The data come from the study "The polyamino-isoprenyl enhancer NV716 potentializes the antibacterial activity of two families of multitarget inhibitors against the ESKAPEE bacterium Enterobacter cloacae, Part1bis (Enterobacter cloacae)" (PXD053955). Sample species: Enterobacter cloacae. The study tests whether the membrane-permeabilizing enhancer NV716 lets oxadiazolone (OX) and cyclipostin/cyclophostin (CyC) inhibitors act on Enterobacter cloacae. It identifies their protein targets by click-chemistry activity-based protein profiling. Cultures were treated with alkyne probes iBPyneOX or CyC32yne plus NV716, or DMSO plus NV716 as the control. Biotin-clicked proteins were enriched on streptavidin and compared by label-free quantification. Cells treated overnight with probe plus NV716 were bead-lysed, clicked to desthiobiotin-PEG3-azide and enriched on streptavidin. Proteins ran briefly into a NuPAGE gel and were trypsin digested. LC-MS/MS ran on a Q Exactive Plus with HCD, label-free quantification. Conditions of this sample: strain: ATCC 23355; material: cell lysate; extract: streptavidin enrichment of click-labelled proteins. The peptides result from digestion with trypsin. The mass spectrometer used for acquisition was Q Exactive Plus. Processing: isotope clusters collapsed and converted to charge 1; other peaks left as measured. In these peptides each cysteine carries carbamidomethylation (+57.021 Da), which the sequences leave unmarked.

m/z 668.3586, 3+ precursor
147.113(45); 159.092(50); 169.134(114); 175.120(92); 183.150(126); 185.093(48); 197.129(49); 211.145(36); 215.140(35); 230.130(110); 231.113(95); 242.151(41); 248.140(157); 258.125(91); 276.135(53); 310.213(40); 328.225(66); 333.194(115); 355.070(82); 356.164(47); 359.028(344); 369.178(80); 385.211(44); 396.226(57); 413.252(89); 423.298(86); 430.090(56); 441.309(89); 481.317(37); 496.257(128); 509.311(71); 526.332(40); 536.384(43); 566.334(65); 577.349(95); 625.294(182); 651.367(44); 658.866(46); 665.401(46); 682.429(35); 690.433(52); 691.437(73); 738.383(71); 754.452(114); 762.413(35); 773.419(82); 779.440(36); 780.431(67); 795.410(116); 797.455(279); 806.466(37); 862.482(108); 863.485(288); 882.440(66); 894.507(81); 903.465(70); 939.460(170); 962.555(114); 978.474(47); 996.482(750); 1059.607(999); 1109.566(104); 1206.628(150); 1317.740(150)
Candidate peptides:
- AGLK[+43.0058]LGVDPLGGSGIEYWK: 90%
Mods: carbamylation on K4
Calculated mass: 2002.0524 Da
Intensity explained: 44%
Bonds covered: 15 of 18
Measured neutral mass: 2002.054 Da
Order not fixed by the main ion series: A1-L3, G6-V7
Fragment annotation: 147.11 y1; 159.09 immonium W; 183.15 internal PL-CO; 211.15 internal PL; 242.15 b3; 333.19 y2; 369.18 internal GVDP; 385.21 internal LGVD; 396.23 b4-NH3; 413.25 b4; 496.26 y3; 509.31 b5-NH3; 526.33 b5; 566.33 b6-NH3; 625.29 y4; 665.40 b7-NH3; 682.43 b7; 738.38 y5; 779.44 b8-H2O; 780.43 b8-NH3; 795.41 y6; 797.46 b8; 882.44 y7; 894.51 b9; 939.46 y8; 978.47 y9-H2O; 996.48 y9; 1109.57 y10; 1206.63 y11